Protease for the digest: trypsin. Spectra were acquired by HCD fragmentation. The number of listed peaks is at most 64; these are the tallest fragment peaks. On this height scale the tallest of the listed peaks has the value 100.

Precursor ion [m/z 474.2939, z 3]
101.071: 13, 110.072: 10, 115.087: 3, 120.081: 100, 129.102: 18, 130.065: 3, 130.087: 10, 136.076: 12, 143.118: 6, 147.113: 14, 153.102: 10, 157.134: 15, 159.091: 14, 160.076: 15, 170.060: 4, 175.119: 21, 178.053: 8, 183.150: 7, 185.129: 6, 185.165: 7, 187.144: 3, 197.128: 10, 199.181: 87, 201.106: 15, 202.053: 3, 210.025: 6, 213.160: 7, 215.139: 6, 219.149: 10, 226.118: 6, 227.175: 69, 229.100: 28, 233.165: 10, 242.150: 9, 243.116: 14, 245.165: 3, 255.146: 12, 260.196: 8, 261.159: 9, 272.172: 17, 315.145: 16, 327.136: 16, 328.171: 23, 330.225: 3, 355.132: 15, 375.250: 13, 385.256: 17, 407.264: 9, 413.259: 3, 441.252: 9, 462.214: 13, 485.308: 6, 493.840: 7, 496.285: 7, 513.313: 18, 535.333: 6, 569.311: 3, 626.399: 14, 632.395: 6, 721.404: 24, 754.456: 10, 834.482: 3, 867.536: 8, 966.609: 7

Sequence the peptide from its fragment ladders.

Precursor: m/z 474.2939; charge: 3+; neutral mass: 1419.860 Da.

Here is the y series, read from the C-terminus and starting from water plus a proton (19.018):
y1 175.119: +156.101 = R
y2 272.172: +97.053 = P
y3 385.256: +113.084 = L/I
y4 513.313: +128.057 = Q
y5 626.399: +113.086 = L/I
y6 754.456: +128.057 = Q
y7 867.536: +113.080 = L/I
y8 966.609: +99.073 = V
Subtract the last y ion from the whole peptide (MH+): 454.26 = a gap, not read here

So far the sequence reads [454.26]VLQLQLPR, with masses in place of the unread parts. Read L as L or I.

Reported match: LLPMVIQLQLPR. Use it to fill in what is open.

The gap of 454.26 is LLPM, calculated 454.261.
The whole peptide comes to 1419.864 Da, against 1419.860 measured.

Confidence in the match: 99%
Marked peaks: y1 (175.119) | y2 (272.172) | y3 (385.256) | y4 (513.313) | y5 (626.399) | y6 (754.456) | y7 (867.536) | y8 (966.609) | b2 (227.175) | y2-NH3 (255.146) | y4-NH3 (496.285) | a2 (199.181) | internal-PMV (328.171) | internal-LPMV (441.252) | internal-PMVIQ (569.311) | imm. Q (101.071)